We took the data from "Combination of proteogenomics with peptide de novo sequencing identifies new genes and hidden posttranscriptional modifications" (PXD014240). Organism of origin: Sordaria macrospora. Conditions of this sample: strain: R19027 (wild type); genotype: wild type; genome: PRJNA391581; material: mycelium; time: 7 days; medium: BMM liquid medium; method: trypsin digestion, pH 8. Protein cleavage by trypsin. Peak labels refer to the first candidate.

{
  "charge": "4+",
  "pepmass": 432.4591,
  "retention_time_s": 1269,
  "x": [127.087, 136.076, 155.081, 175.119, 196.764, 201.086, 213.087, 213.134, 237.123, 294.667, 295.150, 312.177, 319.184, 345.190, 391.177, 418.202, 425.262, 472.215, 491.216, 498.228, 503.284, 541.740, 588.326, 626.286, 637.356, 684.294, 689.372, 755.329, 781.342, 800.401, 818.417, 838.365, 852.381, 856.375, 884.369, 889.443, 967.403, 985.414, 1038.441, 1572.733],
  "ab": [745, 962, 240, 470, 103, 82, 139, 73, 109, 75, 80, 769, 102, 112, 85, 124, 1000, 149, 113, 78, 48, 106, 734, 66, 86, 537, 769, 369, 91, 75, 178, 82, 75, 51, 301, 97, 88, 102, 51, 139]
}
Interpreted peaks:
- y1 +R, 175.119
- y2 +H, 312.177
- y3 +L, 425.262
- y3(2+), 213.134
- y4 +Y, 588.326
- y4(2+), 294.667
- y5 +T, 689.372
- y5(2+), 345.190
- y6 +E, 818.417
- y7 +A, 889.443
- y13, 1572.733
- y14(4+) +P, 418.202
- b2 +GP, 155.081
- b6, 626.286
- b8 +PD, 838.365
- b10 +AE, 1038.441
- y2-NH3, 295.150
- y6-H2O, 800.401
- a2, 127.087
- internal AE, 201.086
- internal PD, 213.087
- internal GERE, 472.215
- internal REPD, 498.228
- Y immonium, 136.076
Matches:
1) GPGEREPDAETYLHR [99%]
Modified residues: none | Chemical formula: C73H111N23O26 | Precursor error: +0.1 ppm | Explained intensity: 76% | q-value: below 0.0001 | From protein: RNA helicase (SMACR_03227, A0A8S8ZZ79) | Species: Sordaria macrospora | Measured neutral mass: 1725.807 Da | Order not shown by the fragments: G3-E6, P7-D8